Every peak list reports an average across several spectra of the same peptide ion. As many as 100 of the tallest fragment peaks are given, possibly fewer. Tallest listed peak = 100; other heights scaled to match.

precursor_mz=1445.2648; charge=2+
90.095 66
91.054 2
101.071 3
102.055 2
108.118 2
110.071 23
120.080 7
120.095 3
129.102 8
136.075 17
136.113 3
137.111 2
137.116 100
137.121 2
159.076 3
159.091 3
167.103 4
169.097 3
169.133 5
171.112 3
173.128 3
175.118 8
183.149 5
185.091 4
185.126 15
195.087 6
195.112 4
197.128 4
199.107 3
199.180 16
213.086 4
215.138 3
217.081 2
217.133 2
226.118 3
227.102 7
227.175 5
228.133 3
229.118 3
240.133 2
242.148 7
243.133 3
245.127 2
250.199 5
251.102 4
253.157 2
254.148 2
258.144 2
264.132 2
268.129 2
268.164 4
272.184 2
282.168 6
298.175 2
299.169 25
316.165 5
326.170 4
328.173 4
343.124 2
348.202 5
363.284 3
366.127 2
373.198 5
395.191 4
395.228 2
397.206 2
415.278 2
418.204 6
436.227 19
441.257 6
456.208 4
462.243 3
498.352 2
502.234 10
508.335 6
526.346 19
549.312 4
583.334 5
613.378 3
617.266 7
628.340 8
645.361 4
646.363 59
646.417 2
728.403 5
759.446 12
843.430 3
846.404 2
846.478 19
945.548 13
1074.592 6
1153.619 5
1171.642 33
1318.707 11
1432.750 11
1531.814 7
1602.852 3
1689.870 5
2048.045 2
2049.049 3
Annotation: 102.06 imm E | 110.07 imm H | 120.08 imm F | 136.08 imm Y | 159.08 internal SA | 171.11 internal AV | 185.13 y_1 | 195.09 internal HG | 197.13 internal TL-H2O | 199.11 internal PE-CO | 199.18 a_2 | 215.14 internal TL | 217.13 internal FP-CO | 227.10 internal PE | 227.18 b_2 | 229.12 internal EV | 240.13 internal SAV-H2O | 242.15 y_2 | 245.13 internal FP | 250.20 internal IK[+8.0142] | 251.10 internal YS | 258.14 internal SAV | 298.18 internal SLP | 299.17 y_3 | 326.17 internal PEV | 348.20 internal PLH | 363.28 b_3 | 366.13 internal YSD | 436.23 y_4 | 462.24 internal PLHGG | 498.35 a_4 | 502.23 internal K[+8.0142]YSD | 508.34 b_4-H2O | 526.35 b_4 | 549.31 y_5 | 613.38 b_5 | 646.36 y_6 | 728.40 b_6 | 759.45 y_7 | 846.48 y_8 | 945.55 y_9 | 1074.59 y_10 | 1171.64 y_11 | 1318.71 y_12 | 1432.75 y_13 | 1531.81 y_14 | 1602.85 y_15
Best hit: LIK[+8.0142]YSDNGSTLSAVNFPEVSLPLHGGR[+10.0083]
Reliability: firm
Competing matches: -
Calculated monoisotopic mass: 2888.5151 Da
Bond coverage: 20 of 26
Protein: D-3-phosphoglycerate dehydrogenase (serA, P0A9T0)
Residues the ladder does not order: N7-S12

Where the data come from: This one is from Escherichia coli. Dissociation method: HCD.